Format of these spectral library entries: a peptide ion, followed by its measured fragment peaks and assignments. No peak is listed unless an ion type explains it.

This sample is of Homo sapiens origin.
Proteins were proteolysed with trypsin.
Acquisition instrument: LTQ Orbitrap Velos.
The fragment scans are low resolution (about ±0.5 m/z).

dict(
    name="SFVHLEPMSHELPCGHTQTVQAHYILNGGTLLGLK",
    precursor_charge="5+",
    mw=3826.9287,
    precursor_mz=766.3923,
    masses=[583.22,635.18,642.64,647.67,676.60,699.85,701.53,704.62,713.21,758.38,807.69,810.84,845.53,856.58,872.46,873.37,899.38,901.53,985.51,986.44,1098.64,1099.64,1215.54,1261.69,1262.73],
    heights=[0.256,0.472,1.000,0.173,0.178,0.741,0.125,0.452,0.235,0.390,0.762,0.207,0.308,0.273,0.854,0.229,0.450,0.267,0.608,0.377,0.341,0.084,0.083,0.099,0.084],
    annotation=["b10^2","b17^3","y18^3","b11^2","y19^3","y13^2","y7","b12^2","b6","y8","y23^3","b22^3","y24^3","b23^3","y9","y9 13C","y17^2","b16^2","y10","y10 13C","y11","y11 13C","b22^2","y12","y12 13C"]
)
Assignment confidence: confident, 99%